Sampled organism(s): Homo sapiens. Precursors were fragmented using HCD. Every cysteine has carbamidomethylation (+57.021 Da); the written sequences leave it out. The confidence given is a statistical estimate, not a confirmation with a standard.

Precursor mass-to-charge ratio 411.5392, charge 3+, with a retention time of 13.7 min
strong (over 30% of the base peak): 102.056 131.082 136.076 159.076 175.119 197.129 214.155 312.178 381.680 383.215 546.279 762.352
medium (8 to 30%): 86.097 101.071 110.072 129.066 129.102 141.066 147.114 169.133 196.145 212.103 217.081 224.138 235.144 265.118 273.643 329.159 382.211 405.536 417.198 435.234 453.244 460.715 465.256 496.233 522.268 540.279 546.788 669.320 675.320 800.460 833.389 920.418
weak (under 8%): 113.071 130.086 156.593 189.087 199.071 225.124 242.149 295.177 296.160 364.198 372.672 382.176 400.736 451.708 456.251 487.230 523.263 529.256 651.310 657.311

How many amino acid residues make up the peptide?
It contains 11 residues.

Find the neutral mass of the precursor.
By the relation M = (m/z − 1.00728) × 3, M is 1231.596 Da.

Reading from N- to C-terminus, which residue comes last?
R, arginine.

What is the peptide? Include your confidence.
QIASASEYAHR - 99%

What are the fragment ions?
  136.076 Y immonium
  546.279 y(4)
  383.215 y(3)
  762.352 y(6)
  131.082 internal AS-CO
  159.076 internal AS
  175.119 y(1)
  102.056 E immonium
  312.178 y(2)
  214.155 a(2)
  381.680 y(6)++
  86.097 L/I immonium
  675.320 y(5)
  460.715 y(8)++
  833.389 y(7)
  417.198 y(7)++
  669.320 b(7)-H2O
  496.233 y(9)++
  273.643 y(4)++
  453.244 b(5)-H2O
  224.138 b(2)-H2O
  101.071 a(1)
  141.066 internal AS-H2O
  329.159 y(5)-H2O++
  110.072 H immonium
  540.279 b(6)-H2O
  217.081 internal SE
  382.211 b(4)-H2O
  405.536 prec-H2O+++
  920.418 y(8)
  189.087 internal SE-CO
  296.160 b(3)-NH3
  225.124 b(2)-NH3
  156.593 y(2)++
  657.311 y(5)-H2O
  487.230 y(9)-H2O++
  242.149 b(2)
  451.708 y(8)-H2O++
  199.071 internal SE-H2O
  372.672 y(6)-H2O++
  529.256 y(4)-NH3
  295.177 b(3)-H2O

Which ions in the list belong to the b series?
b2.